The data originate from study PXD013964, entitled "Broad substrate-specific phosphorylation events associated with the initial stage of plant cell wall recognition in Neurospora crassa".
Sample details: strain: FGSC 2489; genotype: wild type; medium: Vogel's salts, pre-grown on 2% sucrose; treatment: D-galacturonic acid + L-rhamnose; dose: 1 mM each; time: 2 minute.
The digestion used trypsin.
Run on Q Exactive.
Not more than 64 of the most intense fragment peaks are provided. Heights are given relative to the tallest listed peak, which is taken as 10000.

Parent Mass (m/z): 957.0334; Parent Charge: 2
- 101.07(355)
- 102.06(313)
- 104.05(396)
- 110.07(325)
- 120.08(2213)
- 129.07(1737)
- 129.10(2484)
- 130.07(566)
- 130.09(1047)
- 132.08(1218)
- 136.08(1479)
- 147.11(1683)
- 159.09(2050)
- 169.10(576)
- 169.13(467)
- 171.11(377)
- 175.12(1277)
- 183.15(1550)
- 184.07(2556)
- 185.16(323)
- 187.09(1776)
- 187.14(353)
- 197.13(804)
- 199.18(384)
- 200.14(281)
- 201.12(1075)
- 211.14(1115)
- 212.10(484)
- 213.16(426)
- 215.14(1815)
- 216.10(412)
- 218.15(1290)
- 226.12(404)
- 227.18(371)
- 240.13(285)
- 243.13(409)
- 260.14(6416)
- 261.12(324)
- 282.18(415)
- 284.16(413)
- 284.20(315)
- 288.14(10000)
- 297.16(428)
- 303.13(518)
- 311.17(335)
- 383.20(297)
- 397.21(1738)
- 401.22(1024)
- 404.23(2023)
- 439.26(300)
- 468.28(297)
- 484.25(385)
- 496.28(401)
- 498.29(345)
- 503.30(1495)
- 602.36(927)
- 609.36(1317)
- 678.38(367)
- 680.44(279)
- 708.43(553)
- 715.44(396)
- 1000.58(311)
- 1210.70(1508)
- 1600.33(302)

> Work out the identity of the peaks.
mz,ion
147.11,y1
218.15,y2
404.23,y3
503.30,y4
602.36,y5
715.44,y6
1000.58,y9
1210.70,y11
288.14,b2
401.22,b3
129.10,y1-H2O
130.09,y1-NH3
200.14,y2-H2O
201.12,y2-NH3
484.25,b4-H2O
260.14,a2
183.15,internal PI-CO
185.16,internal VL-CO
187.14,internal IT-CO
197.13,internal IT-H2O
211.14,internal PI
213.16,internal VL
215.14,internal IT
216.10,internal TN
282.18,internal PIA
303.13,internal TNS
397.21,internal PIAD
496.28,internal PIADV
609.36,internal PIADVL
159.09,Imm-W

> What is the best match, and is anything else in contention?
1. TWITNSPIADVLVVWAK (prob. 0.99)